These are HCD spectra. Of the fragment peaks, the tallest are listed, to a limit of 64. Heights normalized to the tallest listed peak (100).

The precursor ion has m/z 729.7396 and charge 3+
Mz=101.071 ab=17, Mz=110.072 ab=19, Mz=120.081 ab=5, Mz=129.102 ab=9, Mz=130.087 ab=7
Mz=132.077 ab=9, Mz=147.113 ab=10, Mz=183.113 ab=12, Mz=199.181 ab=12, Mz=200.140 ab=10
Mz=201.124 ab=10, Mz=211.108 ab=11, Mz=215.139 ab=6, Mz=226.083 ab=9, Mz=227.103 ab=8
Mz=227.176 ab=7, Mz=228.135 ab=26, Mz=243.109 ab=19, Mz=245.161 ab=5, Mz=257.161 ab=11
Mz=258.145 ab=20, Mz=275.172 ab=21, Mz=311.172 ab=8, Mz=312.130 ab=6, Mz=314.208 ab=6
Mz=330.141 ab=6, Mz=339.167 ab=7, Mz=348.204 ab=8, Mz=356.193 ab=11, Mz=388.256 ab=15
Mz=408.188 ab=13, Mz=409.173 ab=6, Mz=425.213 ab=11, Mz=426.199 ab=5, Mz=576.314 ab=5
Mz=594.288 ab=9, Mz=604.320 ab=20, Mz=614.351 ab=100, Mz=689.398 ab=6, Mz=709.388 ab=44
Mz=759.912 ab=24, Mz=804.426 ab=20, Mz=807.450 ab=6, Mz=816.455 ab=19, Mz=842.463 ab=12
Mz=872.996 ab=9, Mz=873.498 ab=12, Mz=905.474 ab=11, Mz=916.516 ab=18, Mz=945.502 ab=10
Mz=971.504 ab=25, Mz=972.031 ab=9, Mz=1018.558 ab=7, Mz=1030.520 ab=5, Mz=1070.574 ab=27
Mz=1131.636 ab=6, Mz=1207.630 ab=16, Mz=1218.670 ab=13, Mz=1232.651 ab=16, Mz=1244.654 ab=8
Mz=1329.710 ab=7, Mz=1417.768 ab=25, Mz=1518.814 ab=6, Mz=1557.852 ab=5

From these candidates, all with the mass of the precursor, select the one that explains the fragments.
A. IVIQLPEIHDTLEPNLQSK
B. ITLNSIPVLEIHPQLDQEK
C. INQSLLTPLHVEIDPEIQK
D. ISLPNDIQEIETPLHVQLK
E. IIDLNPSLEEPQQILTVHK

C
How many b and y ions does each candidate match? 1 for A, 2 for B, 18 for C, 4 for D and 2 for E.

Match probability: 99%
Peak identities:
ion	m/z
y(1)	147.113
y(2)	275.172
y(3)	388.256
y(5)	614.351
y(7)	842.463
y(8)	971.504
y(9)	1070.574
y(10)	1207.630
y(10)(2+)	604.320
y(12)	1417.768
y(12)(2+)	709.388
y(13)	1518.814
y(13)(2+)	759.912
y(14)(2+)	816.455
y(15)(2+)	872.996
y(16)(2+)	916.516
b(2)	228.135
b(3)	356.193
y(1)-H2O	129.102
y(1)-NH3	130.087
y(2)-H2O	257.161
y(2)-NH3	258.145
y(14)-H2O(2+)	807.450
y(17)-NH3(2+)	972.031
b(2)-NH3	211.108
b(3)-NH3	339.167
b(4)-H2O	425.213
b(4)-NH3	426.199
a(2)	200.140
internal SL-H2O	183.113
internal LL-CO	199.181
internal SL	201.124
internal LT	215.139
internal PE	227.103
internal LL	227.176
internal NQ	243.109
internal NQS-H2O	312.130
internal SLL	314.208
internal NQS	330.141
internal PLH	348.204
internal PLHVE	576.314
internal PLHVEI	689.398
imm. Q	101.071
imm. H	110.072
y(15)(2+) iso1	873.498